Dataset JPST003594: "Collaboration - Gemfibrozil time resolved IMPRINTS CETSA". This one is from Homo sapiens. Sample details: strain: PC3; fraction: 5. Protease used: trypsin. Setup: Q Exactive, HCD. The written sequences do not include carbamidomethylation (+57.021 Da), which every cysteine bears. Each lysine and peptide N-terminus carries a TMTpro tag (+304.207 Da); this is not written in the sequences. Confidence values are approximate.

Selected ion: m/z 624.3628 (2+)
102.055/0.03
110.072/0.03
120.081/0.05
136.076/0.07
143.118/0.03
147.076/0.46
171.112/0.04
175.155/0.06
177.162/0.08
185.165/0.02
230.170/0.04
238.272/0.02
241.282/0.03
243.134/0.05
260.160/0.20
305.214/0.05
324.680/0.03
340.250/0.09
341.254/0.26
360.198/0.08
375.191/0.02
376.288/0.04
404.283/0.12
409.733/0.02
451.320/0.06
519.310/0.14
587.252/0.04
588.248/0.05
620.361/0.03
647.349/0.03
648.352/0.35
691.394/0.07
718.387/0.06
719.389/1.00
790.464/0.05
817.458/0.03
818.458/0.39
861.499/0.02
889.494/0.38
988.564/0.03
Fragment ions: {"immonium E": 102.055, "int(AV-28)": 143.118, "y1": 147.076, "int(AV)": 171.112, "y2-17": 243.134, "y2": 260.160, "intact tag": 305.214, "a1": 376.288, "b1": 404.283, "b2": 519.310, "a3": 620.361, "b3": 648.352, "a4": 691.394, "b4": 719.389, "a5": 790.464, "b5": 818.458, "a6": 861.499, "b6": 889.494, "b7": 988.564}
Possible peptides:
  VDEAVAVLQ, probability 0.99
Molecular formula: C49[13C]7H95N11[15N]2O18
Theoretical neutral mass: 1246.7094 Da
Mass error: +1.4 ppm
Cleavages seen: 8 of 8
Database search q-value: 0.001
Cleavage: one end was not made by the enzyme